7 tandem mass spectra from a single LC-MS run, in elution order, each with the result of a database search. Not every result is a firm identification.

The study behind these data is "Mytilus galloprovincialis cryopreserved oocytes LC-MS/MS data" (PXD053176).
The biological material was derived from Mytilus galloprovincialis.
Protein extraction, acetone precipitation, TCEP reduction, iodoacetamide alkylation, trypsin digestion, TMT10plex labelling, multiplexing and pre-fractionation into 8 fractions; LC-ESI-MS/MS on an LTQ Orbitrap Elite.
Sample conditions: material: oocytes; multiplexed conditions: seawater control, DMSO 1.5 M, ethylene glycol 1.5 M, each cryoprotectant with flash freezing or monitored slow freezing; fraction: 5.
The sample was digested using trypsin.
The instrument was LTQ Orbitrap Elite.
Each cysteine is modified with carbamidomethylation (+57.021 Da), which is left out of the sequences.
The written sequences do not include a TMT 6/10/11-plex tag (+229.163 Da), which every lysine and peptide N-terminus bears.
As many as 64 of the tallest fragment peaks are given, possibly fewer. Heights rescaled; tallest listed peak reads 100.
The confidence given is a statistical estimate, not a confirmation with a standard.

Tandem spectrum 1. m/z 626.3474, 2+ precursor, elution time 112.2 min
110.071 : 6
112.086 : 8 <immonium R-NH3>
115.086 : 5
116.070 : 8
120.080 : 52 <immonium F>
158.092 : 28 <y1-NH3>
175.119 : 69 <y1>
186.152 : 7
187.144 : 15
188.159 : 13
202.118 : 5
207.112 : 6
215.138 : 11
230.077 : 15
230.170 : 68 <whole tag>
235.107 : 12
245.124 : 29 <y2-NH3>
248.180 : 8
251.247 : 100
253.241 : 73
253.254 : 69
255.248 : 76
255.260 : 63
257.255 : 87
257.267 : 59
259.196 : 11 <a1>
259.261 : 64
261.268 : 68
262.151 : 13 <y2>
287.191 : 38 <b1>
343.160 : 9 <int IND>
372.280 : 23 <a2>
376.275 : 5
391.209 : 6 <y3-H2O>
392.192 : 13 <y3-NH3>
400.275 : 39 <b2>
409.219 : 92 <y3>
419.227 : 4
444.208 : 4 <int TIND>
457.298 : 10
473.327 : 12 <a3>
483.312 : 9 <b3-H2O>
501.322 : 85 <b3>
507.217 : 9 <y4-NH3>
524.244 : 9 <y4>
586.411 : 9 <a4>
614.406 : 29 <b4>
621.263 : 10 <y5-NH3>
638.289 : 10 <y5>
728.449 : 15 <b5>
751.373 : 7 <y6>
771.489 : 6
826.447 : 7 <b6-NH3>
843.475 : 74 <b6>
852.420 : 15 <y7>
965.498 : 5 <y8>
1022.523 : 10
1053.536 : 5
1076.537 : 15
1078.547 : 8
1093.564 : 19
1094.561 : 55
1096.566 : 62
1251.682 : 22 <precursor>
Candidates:
1. GLTINDFSR | secure, 99%
Monoisotopic mass: 1250.6822 Da
Precursor mass error: -1.6 ppm
Protein match: Malate dehydrogenase (MGAL_10B049307, Q3S892)
Observed mass: 1250.680 Da

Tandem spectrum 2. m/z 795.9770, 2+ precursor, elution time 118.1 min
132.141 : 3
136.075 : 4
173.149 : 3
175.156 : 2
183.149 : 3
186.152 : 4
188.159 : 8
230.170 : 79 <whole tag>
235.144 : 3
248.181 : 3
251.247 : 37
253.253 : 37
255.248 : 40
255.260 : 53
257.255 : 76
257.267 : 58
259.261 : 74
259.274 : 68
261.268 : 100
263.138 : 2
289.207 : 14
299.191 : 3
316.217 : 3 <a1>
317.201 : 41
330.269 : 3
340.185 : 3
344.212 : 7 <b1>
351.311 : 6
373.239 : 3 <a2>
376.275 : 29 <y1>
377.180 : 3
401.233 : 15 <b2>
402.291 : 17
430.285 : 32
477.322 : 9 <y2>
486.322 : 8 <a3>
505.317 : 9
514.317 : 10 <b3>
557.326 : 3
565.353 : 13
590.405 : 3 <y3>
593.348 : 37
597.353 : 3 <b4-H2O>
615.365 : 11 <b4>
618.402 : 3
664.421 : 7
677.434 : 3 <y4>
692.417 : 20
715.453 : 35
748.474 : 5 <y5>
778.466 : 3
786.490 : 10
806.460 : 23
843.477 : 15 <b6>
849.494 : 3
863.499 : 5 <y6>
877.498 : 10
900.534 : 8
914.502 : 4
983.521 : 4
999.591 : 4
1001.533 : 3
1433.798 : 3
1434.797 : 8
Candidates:
1. NGITIDASITK | uncertain, 45%
2. NGITIDASLTK | uncertain, 45%
Observed mass: 1589.939 Da
Further peaks fit a co-eluting peptide: SIYVNAPLEK (2+, m/z 796.48): b2 430.285, y2 505.317, b3 593.348, y3 618.402, b4 692.417, y4 715.453, y5 786.490, b5 806.460, b6 877.498, y6 900.534

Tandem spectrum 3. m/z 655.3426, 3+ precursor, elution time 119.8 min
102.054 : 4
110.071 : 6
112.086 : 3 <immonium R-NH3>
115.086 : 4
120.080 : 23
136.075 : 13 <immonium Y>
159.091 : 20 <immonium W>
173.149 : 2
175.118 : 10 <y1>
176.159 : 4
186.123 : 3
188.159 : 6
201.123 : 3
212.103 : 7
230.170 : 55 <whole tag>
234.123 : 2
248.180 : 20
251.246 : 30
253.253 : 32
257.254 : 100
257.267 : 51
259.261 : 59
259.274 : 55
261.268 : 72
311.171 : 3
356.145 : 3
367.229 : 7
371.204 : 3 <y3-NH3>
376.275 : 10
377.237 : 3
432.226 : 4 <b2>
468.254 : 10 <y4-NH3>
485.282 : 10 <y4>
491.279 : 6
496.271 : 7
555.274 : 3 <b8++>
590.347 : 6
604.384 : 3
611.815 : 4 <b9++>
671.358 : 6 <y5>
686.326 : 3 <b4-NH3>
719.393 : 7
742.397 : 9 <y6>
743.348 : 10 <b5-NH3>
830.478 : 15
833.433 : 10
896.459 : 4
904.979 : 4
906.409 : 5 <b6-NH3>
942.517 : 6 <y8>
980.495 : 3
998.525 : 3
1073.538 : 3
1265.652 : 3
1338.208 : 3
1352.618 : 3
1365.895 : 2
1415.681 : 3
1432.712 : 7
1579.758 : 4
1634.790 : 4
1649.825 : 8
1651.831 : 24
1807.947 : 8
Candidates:
1. SDRDGYVSIAWPNVR | probable, 90%
Monoisotopic mass: 1963.0115 Da
Precursor mass error: -2.8 ppm
Observed mass: 1963.006 Da
Further peaks fit a co-eluting peptide: FNVENFRPEEVK (3+, m/z 656.03): y1 376.275, b2 491.279, b3 590.347, y3 604.384, b4 719.393, y5 830.478, b5 833.433, b6 980.495

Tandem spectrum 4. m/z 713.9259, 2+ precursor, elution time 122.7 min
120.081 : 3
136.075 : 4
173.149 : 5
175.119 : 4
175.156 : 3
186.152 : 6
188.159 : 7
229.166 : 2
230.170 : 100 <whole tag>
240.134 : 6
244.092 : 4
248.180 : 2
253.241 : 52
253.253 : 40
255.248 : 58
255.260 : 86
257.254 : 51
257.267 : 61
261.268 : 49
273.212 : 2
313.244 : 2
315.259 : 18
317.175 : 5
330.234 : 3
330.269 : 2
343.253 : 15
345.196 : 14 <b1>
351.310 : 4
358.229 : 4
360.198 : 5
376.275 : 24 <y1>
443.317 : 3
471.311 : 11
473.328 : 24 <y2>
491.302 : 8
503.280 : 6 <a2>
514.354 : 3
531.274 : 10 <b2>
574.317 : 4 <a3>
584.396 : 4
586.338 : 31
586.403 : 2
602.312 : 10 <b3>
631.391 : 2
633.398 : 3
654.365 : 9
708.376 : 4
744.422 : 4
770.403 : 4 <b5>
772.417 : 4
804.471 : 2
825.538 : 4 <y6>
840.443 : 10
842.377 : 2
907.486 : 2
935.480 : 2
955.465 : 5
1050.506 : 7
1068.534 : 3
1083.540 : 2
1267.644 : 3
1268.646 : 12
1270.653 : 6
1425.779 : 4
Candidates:
1. DWAPAALPK | probable, 90%
Monoisotopic mass: 1425.8386 Da
Precursor mass error: -0.9 ppm
Observed mass: 1425.837 Da

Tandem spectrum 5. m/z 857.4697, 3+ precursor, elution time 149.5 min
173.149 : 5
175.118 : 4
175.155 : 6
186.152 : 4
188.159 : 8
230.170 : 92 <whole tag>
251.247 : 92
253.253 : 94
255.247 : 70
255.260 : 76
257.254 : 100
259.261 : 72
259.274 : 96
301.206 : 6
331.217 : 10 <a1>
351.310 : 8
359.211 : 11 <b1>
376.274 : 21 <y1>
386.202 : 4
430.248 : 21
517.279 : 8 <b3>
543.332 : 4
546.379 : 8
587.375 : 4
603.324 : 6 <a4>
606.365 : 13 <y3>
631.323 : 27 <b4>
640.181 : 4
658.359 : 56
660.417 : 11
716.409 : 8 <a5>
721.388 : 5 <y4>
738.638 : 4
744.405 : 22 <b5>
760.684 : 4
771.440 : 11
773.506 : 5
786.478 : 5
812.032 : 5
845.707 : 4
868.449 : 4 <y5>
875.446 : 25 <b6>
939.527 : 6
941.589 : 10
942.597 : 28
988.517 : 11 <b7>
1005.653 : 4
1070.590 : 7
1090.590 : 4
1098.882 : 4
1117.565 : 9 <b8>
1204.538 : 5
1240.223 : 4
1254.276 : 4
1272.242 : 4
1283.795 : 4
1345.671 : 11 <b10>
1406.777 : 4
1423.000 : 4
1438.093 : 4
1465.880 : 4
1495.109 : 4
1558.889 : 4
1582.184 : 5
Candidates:
1. EGTNLMIEIDKFDTEK | probable, 90%
Monoisotopic mass: 2569.3918 Da
Precursor mass error: -1.8 ppm
Protein match: CSMD (MGAL_10B076815, A0A8B6GEX6)
Observed mass: 2569.387 Da
Further peaks fit a co-eluting peptide: AEIDIPAINGLK (2+, m/z 856.52): b2 430.248, b3 543.332, y3 546.379, b4 658.359, y4 660.417, b5 771.440, y5 773.506, b7 939.527, y7 941.589

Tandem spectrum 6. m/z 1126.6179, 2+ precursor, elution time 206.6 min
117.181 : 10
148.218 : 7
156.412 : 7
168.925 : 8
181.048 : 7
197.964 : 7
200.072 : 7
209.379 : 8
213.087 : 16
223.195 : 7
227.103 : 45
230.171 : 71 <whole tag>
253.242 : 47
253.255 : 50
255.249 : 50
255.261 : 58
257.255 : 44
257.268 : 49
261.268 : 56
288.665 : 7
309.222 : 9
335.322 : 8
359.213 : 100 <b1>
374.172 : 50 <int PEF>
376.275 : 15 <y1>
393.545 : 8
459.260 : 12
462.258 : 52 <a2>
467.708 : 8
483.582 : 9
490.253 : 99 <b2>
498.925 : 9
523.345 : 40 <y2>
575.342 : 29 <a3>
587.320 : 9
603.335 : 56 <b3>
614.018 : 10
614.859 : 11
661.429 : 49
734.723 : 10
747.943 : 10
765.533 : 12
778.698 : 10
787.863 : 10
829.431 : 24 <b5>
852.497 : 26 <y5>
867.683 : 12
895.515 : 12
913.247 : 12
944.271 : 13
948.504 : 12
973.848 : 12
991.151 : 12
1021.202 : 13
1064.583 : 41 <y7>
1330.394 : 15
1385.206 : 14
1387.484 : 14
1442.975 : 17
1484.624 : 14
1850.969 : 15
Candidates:
1. EMIPEFIVPDLTDFK | secure, 99%
Monoisotopic mass: 2251.2216 Da
Precursor mass error: -0.2 ppm
Protein match: Large subunit ribosomal protein L41 (MGAL_10B092107, A0A8B6DUE2)
Observed mass: 2251.221 Da

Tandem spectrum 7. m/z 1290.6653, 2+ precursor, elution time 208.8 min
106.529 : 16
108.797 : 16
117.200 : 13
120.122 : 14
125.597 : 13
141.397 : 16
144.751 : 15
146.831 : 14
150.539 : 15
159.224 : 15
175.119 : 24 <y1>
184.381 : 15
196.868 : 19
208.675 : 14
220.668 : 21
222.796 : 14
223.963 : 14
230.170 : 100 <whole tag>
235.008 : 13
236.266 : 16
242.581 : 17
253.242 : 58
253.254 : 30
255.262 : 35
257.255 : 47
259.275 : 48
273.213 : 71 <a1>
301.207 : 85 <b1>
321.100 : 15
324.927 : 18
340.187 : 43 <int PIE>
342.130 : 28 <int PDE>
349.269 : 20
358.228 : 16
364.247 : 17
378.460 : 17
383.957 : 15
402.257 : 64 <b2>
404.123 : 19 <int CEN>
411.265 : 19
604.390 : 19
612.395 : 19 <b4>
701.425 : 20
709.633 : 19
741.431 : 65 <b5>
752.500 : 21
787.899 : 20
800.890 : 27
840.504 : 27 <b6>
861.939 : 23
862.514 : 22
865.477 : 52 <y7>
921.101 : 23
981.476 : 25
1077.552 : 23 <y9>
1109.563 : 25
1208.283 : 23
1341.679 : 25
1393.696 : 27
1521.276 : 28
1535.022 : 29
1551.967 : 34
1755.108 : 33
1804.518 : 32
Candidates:
1. ATPIEVLCENFPDELATYLR | probable, 90%
Monoisotopic mass: 2579.3144 Da
Precursor mass error: +0.6 ppm
Protein match: non-specific serine/threonine protein kinase (MGAL_10B022875, A0A8B6FEU8)
Observed mass: 2579.316 Da